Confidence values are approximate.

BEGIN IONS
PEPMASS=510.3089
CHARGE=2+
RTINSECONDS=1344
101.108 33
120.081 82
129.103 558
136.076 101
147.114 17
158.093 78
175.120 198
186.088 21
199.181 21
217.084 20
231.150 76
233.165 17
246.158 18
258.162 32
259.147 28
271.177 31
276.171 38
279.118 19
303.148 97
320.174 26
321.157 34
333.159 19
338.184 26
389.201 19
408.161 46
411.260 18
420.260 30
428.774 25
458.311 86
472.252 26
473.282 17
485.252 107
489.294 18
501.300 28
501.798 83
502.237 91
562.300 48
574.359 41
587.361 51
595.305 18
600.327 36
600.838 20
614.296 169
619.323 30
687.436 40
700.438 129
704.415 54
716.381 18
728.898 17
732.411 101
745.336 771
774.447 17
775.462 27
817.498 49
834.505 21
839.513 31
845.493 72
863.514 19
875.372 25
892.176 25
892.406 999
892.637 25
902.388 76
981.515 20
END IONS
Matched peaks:
136.08 → Y immonium
158.09 → y1-NH3
175.12 → y1
271.18 → y2-NH3
303.15 → b2-NH3
320.17 → b2
420.26 → y7-NH3++
428.77 → y7++
458.31 → y4
501.30 → prec-H2O++
501.80 → prec-NH3++
562.30 → b4
619.32 → b5
700.44 → y6
704.42 → a6
732.41 → b6
817.50 → a7
839.51 → y7-NH3
845.49 → b7
Assignment: YRIEGILR
Certainty: secure
Calculated monoisotopic mass: 1018.5924 Da
Bond coverage: 6 of 7
From protein: Chaperone protein HtpG (htpG, Q728G0)
Protein positions: 197-204
Observed mass: 1018.603 Da
Order taken from the database: I3-E4
Likely co-fragmented peptide: KFMEFYR [z=2] - b2 276.17, y2 338.18, y3 485.25, y4 614.30, y5 745.34, y6 892.41

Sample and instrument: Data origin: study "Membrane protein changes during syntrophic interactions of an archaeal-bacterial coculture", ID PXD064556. The study's record names Nitratidesulfovibrio vulgaris str. Hildenborough and Methanococcus maripaludis S2. Experimental condition: material: whole cells; medium: CCMA medium, anaerobic, 37 °C; time: stationary phase. Protease used: trypsin. MS instrument: Orbitrap Exploris 480 | fragmentation: HCD.